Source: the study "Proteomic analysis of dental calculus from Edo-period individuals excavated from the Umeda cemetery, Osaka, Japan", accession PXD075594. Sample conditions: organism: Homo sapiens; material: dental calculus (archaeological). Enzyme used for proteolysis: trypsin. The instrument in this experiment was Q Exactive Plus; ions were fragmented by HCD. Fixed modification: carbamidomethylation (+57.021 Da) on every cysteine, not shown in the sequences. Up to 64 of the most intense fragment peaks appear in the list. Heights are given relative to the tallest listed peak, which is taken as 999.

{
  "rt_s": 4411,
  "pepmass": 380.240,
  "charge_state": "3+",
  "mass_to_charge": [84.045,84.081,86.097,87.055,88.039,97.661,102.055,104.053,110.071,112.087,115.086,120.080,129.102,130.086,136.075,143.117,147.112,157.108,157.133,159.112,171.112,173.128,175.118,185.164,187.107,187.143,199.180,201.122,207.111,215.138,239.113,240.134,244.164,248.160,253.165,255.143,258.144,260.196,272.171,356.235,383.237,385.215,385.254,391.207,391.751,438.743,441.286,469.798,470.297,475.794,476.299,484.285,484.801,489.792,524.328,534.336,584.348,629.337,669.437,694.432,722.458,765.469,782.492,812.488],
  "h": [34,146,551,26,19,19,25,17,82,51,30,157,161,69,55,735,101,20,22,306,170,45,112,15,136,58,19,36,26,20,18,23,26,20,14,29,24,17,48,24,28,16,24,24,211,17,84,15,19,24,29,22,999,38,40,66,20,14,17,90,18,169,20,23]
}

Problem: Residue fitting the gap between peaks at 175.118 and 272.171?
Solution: The two peaks differ by 97.053; this matches proline (P), residue mass 97.053.

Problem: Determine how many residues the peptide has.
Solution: Length: 11 residues.

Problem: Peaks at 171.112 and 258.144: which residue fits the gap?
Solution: For a gap of 87.032, the match is serine (S), with residue mass 87.032.

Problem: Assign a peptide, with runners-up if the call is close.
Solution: AVSVAGIRIPR
Chance of being right: 0.99

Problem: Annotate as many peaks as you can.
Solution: 175.118 = y1; 272.171 = y2; 385.254 = y3; 356.235 = y6(2+); 782.492 = y7; 391.751 = y7(2+); 441.286 = y8(2+); 484.801 = y9(2+); 534.336 = y10(2+); 171.112 = b2; 258.144 = b3; 157.108 = y1-H2O; 255.143 = y2-NH3; 524.328 = y4-NH3; 694.432 = y6-NH3; 765.469 = y7-NH3; 383.237 = y7-NH3(2+); 475.794 = y9-H2O(2+); 240.134 = b3-H2O; 143.117 = a2; 159.112 = internal-VS-CO; 187.107 = internal-VS; 86.097 = imm. L/I; 112.087 = imm. R-NH3; 476.299 = y9-H2O(2+) iso1

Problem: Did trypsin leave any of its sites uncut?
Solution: Cleavage was missed after R8, for a total of 1.

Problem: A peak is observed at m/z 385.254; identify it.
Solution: m/z 385.254 represents y3, namely the last 3 residues (IPR), charge 1+.